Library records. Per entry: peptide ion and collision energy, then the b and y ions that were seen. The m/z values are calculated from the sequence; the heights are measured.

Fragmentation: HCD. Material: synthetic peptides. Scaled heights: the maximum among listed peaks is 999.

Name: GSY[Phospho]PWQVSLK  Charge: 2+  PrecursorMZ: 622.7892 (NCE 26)
145.0608	20	b2
147.1128	90	y1
260.1969	70	y2
347.2289	200	y3
388.0904	350	b3
429.2476	110	y7²⁺
446.2973	120	y4
550.7625	200	y8²⁺
574.3559	100	y5
594.2784	90	y9²⁺
671.2225	20	b5
760.4352	70	y6
799.2811	10	b6
857.4880	999	y7
898.3495	50	b7
1098.4656	20	b9
1100.5176	100	y8

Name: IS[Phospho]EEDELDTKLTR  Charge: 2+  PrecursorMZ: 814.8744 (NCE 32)
175.1190	280	y1
276.1666	230	y2
389.2507	460	y3
423.7558	80	y7²⁺
488.2771	150	y8²⁺
517.3456	230	y4
545.7906	180	y9²⁺
610.3119	230	y10²⁺
618.3933	849	y5
674.8332	110	y11²⁺
733.4203	999	y6
846.5043	809	y7
975.5469	559	y8
1090.5739	669	y9
1219.6165	300	y10
1348.6591	100	y11

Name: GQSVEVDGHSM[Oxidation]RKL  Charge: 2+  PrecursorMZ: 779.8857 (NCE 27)
186.0873	240	b2
273.1194	320	b3
501.2303	180	b5
529.7742	250	y9²⁺
594.2955	200	y10²⁺
643.8297	330	y11²⁺
650.3654	310	y5
687.3457	669	y12²⁺
714.3384	889	b13²⁺
715.3257	400	b7
844.4458	999	y7
909.4061	160	b9
959.4727	440	y8
1058.5411	390	y9
1187.5837	330	y10

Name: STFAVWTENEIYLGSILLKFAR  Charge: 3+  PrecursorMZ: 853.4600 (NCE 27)
175.1190	143	y1
189.0870	71	b2
261.1634	36	y4²⁺
336.1554	178	b3
393.2245	36	y3
407.1925	392	b4
506.2609	71	b5
634.4035	36	y5
697.4319	36	y12²⁺
747.4875	36	y6
818.9747	107	y14²⁺
883.4960	107	y15²⁺
934.0198	464	y16²⁺
1004.6251	250	y9
1027.0594	999	y17²⁺
1076.5938	321	y18²⁺
1112.1123	178	y19²⁺
1117.7092	178	y10
1185.6465	71	y20²⁺
1280.7725	250	y11
1393.8566	107	y12

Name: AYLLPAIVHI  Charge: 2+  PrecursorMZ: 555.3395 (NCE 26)
235.1077	430	b2
269.1608	150	y2
325.2052	140	y6²⁺
348.1918	699	b3
368.2292	50	y3
381.7473	30	y7²⁺
461.2758	80	b4
481.3133	20	y4
552.3504	20	y5
649.4032	999	y6
762.4872	230	y7
875.5713	220	y8

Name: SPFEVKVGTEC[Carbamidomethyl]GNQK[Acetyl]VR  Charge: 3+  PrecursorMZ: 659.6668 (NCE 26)
175.1190	120	y1
185.0921	250	b2
274.1874	80	y2
332.1605	100	b3
343.7008	30	y5²⁺
444.2929	50	y3
452.2269	80	y7²⁺
461.2031	130	b4
560.2715	120	b5
572.3515	90	y4
617.7922	90	b11²⁺
645.3170	110	y11²⁺
686.3944	100	y5
709.3644	280	y12²⁺
743.4158	270	y6
758.8987	519	y13²⁺
823.4200	589	y14²⁺
852.4065	80	b15²⁺
896.9542	999	y15²⁺
903.4465	230	y7
945.4805	50	y16²⁺
1032.4891	40	y8
1074.5466	40	b10
1190.5582	90	y10
1289.6267	40	y11

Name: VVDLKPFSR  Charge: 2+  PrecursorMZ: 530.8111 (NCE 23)
175.1190	60	y1
199.1441	230	b2
314.1711	450	b3
317.6872	40	y5²⁺
374.2292	230	y6²⁺
427.2551	250	b4
431.7427	799	y7²⁺
481.2769	360	y8²⁺
506.2722	999	y4
555.3501	90	b5
634.3671	380	y5
747.4512	250	y6
862.4781	599	y7

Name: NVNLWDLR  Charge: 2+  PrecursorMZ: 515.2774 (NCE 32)
175.1190	90	y1
214.1186	310	b2
288.2030	639	y2
328.1616	130	b3
403.2299	130	y3
441.2456	30	b4
589.3093	260	y4
702.3933	210	y5
816.4363	999	y6
915.5047	30	y7

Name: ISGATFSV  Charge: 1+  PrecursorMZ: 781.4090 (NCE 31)
118.0863	55	y1
201.1234	506	b2
205.1183	999	y2
258.1448	766	b3
329.1819	698	b4
352.1867	506	y3
430.2296	534	b5
453.2344	287	y4
577.2980	493	b6
664.3301	219	b7
668.3250	110	y7

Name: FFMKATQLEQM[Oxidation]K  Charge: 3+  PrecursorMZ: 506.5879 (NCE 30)
147.1128	320	y1
294.1482	160	y2
295.1441	320	b2
422.2068	120	y3
426.1846	30	b3
546.7896	360	y9²⁺
551.2494	320	y4
612.3098	999	y10²⁺
612.8077	370	b10²⁺
664.3334	370	y5
685.8440	689	y11²⁺
792.3920	120	y6
854.4229	140	b7
893.4397	240	y7
964.4768	420	y8
1092.5718	100	y9

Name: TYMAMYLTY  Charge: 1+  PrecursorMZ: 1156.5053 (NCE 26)
182.0812	31	y1
265.1183	224	b2
283.1288	255	y2
396.1588	398	b3
396.2129	61	y3
467.1959	999	b4
598.2364	693	b5
690.3167	71	y5
761.2997	999	b6
874.3838	469	b7
975.4315	265	b8